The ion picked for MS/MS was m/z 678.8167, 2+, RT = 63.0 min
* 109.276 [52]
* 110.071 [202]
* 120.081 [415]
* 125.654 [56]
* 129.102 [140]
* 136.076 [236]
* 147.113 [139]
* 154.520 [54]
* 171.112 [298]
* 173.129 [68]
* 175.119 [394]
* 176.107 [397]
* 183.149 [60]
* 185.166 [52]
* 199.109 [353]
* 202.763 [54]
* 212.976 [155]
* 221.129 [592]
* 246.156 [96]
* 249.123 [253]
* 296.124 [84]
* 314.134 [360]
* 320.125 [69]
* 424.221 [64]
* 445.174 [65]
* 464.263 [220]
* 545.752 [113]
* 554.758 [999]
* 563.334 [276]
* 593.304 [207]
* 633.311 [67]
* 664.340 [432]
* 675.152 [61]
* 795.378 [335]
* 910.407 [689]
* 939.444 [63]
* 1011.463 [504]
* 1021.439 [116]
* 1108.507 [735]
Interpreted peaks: {"175.119": "y1 +R", "246.156": "y2 +A", "464.263": "y4 +FA", "593.304": "y5 +E", "664.340": "y6 +A", "795.378": "y7 +M", "910.407": "y8 +D", "1011.463": "y9 +T", "1108.507": "y10 +P", "554.758": "y10^2", "249.123": "b2 +FT", "545.752": "y10-H2O^2", "221.129": "a2", "171.112": "TP-CO internal", "199.109": "TP internal", "296.124": "PTD-H2O internal", "314.134": "PTD internal", "445.174": "PTDM internal", "120.081": "imm(F)"}
ID: FTPTDMAEFAAR
P(correct): 0.99
Elemental formula: C60H89N15O19S; Calculated mass: 1355.6180 Da; Error: +0.6 ppm; Bond coverage: 9 of 11; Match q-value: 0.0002; Specificity: one end was not made by the enzyme; Order not shown by the fragments: F1-T2, F9-A10

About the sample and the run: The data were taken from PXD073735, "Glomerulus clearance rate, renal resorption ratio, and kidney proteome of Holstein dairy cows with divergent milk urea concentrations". This one is from Bos taurus. Sample conditions: strain: German Holstein; material: kidney cortex and medulla; medium: total mixed ration, 15% crude protein. Protease for the digest: trypsin. MS instrument: Q Exactive HF.